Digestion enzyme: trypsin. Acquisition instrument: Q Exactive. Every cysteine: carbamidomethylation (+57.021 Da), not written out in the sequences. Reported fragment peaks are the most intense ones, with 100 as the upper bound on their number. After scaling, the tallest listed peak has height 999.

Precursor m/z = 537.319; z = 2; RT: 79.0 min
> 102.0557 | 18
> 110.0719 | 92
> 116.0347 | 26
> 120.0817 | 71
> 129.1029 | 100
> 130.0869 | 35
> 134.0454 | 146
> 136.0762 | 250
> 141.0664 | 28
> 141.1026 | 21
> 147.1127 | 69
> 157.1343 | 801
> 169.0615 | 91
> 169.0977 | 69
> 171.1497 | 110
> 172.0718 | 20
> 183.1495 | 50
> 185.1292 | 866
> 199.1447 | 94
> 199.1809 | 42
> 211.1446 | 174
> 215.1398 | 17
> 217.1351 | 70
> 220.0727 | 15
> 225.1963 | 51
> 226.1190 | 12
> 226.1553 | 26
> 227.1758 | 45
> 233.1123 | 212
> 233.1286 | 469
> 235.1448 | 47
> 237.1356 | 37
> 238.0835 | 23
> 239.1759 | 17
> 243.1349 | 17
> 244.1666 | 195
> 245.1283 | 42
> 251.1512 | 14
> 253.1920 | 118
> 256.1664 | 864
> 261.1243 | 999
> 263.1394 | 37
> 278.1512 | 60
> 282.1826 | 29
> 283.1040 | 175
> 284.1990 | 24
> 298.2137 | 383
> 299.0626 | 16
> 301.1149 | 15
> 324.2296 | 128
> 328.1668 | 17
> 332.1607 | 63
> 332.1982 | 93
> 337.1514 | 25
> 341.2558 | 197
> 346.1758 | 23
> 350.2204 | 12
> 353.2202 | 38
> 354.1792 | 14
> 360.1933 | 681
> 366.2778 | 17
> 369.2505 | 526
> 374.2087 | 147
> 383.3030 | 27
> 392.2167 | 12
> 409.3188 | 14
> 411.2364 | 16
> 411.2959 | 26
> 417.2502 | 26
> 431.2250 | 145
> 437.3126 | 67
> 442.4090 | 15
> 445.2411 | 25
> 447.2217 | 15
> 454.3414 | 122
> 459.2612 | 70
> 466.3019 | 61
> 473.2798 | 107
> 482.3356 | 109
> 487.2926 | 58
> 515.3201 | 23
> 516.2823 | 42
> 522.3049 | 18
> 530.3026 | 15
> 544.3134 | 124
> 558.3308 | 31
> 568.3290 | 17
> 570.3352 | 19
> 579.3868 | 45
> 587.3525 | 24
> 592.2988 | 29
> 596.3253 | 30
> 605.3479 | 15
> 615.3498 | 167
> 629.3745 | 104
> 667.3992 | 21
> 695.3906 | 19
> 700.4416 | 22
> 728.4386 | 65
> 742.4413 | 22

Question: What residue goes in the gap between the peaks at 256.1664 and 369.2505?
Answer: Between the peaks lies a gap of 113.0841, matching leucine or isoleucine (L/I), for which the residue mass is 113.0841.

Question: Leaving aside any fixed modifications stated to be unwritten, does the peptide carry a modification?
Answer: The answer is no.

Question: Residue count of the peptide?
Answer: Length: 10 residues.

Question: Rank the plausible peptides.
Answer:
1. ALALLPYVVD	0.99

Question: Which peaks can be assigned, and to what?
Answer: y1-H2O+ 116.0347 | y1+ 134.0454 | Imm-Y 136.0762 | a2+ 157.1343 | b2+ 185.1292 | y2+ 233.1123 | b3+ 256.1664 | LAL internal 298.2137 | LLP internal 324.2296 | a4+ 341.2558 | PYV internal 360.1933 | b4+ 369.2505 | LPY internal 374.2087 | LALL internal 411.2959 | a5+ 454.3414 | PYVV internal 459.2612 | LPYV internal 473.2798 | b5+ 482.3356 | LLPY internal 487.2926 | b6+ 579.3868 | y5+ 592.2988

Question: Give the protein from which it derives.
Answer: Small ribosomal subunit protein bS18 (rpsR, A0AA87NP69, Treponema medium), residues 93 to 102.

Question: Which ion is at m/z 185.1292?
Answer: m/z 185.1292 is due to b2+, that is, the first 2 residues (AL), charge 1+.